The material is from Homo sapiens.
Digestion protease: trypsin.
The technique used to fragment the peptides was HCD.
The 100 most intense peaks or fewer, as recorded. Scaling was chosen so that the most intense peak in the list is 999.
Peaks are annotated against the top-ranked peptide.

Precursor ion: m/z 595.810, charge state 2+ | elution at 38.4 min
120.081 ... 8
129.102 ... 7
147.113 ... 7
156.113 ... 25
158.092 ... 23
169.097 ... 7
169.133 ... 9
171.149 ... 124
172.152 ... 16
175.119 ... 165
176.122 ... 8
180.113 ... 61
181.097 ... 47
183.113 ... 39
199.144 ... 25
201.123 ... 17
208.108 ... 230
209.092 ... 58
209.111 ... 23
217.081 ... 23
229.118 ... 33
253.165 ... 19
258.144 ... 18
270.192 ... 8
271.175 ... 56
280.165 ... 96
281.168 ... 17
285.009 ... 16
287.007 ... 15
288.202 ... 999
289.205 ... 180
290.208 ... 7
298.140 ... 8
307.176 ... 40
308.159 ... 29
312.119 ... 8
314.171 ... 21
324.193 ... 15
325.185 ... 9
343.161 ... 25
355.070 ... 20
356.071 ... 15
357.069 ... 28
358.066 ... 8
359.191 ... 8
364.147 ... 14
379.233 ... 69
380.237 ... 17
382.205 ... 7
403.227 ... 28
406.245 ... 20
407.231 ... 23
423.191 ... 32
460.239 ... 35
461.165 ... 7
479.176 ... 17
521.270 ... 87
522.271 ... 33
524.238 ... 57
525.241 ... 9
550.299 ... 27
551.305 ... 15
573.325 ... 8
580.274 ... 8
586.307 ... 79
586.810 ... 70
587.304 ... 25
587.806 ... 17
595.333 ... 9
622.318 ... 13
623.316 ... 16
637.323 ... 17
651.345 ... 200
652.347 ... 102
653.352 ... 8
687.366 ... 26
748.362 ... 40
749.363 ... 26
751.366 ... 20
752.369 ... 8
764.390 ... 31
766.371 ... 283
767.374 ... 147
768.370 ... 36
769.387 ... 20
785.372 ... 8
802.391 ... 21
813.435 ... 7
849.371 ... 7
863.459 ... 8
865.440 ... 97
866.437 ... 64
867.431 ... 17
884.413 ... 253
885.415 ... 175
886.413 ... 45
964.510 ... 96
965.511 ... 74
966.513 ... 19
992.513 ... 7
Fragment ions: Imm-F 120.081, y1-NH3 158.092, internal VV-CO 171.149, internal VV-CO isotope 172.152, y1 175.119, y1 isotope 176.122, internal VV 199.144, internal DI-CO 201.123, b2-H2O 208.108, b2-NH3 209.092, b2-H2O isotope 209.111, internal DT 217.081, internal DI 229.118, y2-H2O 270.192, y2-NH3 271.175, y2 288.202, y2 isotope 289.205, y2 2nd isotope 290.208, b3-H2O 307.176, b3-NH3 308.159, internal VVD 314.171, b3 325.185, internal DTF 364.147, y3 403.227, b4-H2O 406.245, b4-NH3 407.231, internal DTFD 479.176, b5-H2O 521.270, b5-H2O isotope 522.271, y4 550.299, y4 isotope 551.305, p-H2O++ 586.307, p-H2O++ isotope 586.810, b6-H2O 622.318, b6-H2O isotope 623.316, y5 651.345, y5 isotope 652.347, y5 2nd isotope 653.352, y6-H2O 748.362, y6-H2O isotope 749.363, y6 766.371, y6 isotope 767.374, y6 2nd isotope 768.370, b7-H2O 769.387, y7 865.440, y7 isotope 866.437, b8-H2O 884.413, b8-H2O isotope 885.415, b8-H2O 2nd isotope 886.413, y8 964.510, y8 isotope 965.511, y8 2nd isotope 966.513
Putative peptide: QPVVDTFDIR isolated at M+1
Confidence: 90%
Alternatives: -
Modified residues: none | Calculated mass: 1188.6139 Da | Intensity explained: 81% | Bonds covered: 8 of 9 | Species: Homo sapiens | Neutral mass: 1189.605 Da (M+1 peak) | Order not fixed by the main ion series: Q1-P2